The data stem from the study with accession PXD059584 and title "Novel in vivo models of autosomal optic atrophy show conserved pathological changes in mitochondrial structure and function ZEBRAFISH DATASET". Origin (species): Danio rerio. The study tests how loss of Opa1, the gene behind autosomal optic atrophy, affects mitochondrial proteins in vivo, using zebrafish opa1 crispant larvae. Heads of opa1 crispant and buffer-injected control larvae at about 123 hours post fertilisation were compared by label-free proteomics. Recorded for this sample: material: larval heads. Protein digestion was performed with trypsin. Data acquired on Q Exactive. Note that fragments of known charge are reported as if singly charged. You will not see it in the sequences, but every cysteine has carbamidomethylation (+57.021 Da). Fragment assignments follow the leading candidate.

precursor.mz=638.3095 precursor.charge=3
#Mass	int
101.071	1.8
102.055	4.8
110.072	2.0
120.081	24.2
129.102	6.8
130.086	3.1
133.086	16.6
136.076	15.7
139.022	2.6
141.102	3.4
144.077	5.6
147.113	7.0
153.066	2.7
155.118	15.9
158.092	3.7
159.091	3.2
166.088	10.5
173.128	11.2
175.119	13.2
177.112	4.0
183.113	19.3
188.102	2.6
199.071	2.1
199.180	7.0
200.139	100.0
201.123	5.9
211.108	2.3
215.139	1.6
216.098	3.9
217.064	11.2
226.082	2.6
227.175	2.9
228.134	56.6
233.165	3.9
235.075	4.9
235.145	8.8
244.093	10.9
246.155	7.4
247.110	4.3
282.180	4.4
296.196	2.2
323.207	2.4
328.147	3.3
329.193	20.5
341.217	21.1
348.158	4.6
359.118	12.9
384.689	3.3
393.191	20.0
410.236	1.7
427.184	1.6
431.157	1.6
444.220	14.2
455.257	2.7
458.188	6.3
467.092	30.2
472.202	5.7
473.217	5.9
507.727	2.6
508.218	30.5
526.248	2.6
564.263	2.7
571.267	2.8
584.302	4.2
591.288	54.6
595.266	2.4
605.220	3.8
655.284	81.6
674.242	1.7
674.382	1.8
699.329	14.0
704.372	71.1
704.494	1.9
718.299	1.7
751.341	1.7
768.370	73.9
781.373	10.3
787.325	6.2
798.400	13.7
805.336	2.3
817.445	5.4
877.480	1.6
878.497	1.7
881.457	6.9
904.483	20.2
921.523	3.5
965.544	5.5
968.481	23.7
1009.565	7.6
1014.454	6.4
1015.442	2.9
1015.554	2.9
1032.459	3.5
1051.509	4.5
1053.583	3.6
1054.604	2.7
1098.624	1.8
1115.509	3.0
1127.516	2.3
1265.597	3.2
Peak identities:
- y1 +R, 175.119
- y2 +A, 246.155
- y3 +M[Oxidation], 393.191
- y4 +D, 508.218
- y5 +F, 655.284
- y5++, 328.147
- y6 +L, 768.370
- y6++, 384.689
- y7 +L, 881.457
- y8 +S, 968.481
- y9 +M[Oxidation], 1115.509
- b2 +NL, 228.134
- b3 +I, 341.217
- b4 +N, 455.257
- b5 +E, 584.302
- b6 +D, 699.329
- b7 +V, 798.400
- b9 +M[Oxidation]S, 1032.459
- y1-NH3, 158.092
- y3-CH4SO, 329.193
- y4-CH4SO, 444.220
- y5-CH4SO, 591.288
- y6-CH4SO, 704.372
- y6-NH3, 751.341
- y8-CH4SO, 904.483
- b2-NH3, 211.108
- b3-H2O, 323.207
- b7-NH3, 781.373
- b9-H2O, 1014.454
- b9-NH3, 1015.442
- a2, 200.139
- int. SL-CO, 173.128
- int. SL-H2O, 183.113
- int. LI-CO, 199.180
- int. SL, 201.123
- int. NE-CO, 216.098
- int. M[Oxidation]S-H2O, 217.064
- int. NE-H2O, 226.082
- int. LI, 227.175
- int. M[Oxidation]S, 235.075
- int. NE, 244.093
- int. VM[Oxidation], 247.110
- int. M[Oxidation]SL, 348.158
- int. NED, 359.118
- int. NEDV, 458.188
- int. INED, 472.202
- imm(E), 102.055
- imm(F), 120.081
Sequences that fit:
1. NLINEDVM[Oxidation]SLLFDM[Oxidation]AR 99%
Modified residues: oxidation on M8 and oxidation on M14
Formula: C81H133N21O28S2
Mass error: -0.2 ppm
Matched intensity: 77%
Cleavages seen: 14 of 15
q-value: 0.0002
Species: Danio rerio
Precursor neutral mass: 1911.907 Da
Order not shown by the fragments: N1-L2